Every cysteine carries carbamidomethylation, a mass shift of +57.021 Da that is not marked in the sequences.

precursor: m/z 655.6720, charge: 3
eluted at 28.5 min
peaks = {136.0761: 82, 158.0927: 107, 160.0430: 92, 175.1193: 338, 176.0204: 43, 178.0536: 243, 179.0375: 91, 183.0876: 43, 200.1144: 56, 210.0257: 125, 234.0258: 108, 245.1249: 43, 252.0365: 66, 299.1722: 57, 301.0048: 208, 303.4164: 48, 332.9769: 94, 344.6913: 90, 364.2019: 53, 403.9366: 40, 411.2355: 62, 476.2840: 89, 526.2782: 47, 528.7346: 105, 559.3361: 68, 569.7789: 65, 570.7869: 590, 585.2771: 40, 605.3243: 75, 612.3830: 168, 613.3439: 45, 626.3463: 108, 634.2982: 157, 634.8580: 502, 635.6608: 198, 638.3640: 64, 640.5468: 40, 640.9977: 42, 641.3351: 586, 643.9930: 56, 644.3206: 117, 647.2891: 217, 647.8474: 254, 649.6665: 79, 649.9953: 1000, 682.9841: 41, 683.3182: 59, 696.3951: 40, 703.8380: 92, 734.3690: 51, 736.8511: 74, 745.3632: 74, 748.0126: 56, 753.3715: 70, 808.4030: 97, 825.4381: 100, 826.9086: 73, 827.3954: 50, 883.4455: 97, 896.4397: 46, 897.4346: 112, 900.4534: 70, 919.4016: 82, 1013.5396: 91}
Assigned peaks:
imm(Y): 136.0761
y1-NH3+: 158.0927
y1+: 175.1193
b1+: 200.1144
y2-NH3+: 245.1249
y4+: 476.2840
b8-NH3++: 526.2782
b4+: 559.3361
y9++: 570.7869
y5+: 605.3243
precursor-H2O+++: 649.6665
precursor-NH3+++: 649.9953
b5+: 696.3951
y11++: 703.8380
y6+: 734.3690
b11-NH3++: 736.8511
b11++: 745.3632
y12++: 753.3715
b6+: 825.4381
y13++: 826.9086
y14++: 883.4455
y7+: 897.4346
Assignment: [+43.0058]-RLFVHESRYEELTSR
Reliability: highly likely, 85%
Next best: none in contention
Monoisotopic mass: 1963.9864 Da
Error: +3.9 ppm
Matched intensity: 41%
Cleavages seen: 11 of 14
Source protein: aldehyde dehydrogenase (NAD(+)) (NITINOP_2690, A0A0S4KWV5)
Protein's organism: Candidatus Nitrospira

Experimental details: The origin of the sample is Candidatus Nitrospira inopinata. The proteins were cleaved with trypsin. Setup: Q Exactive HF, HCD.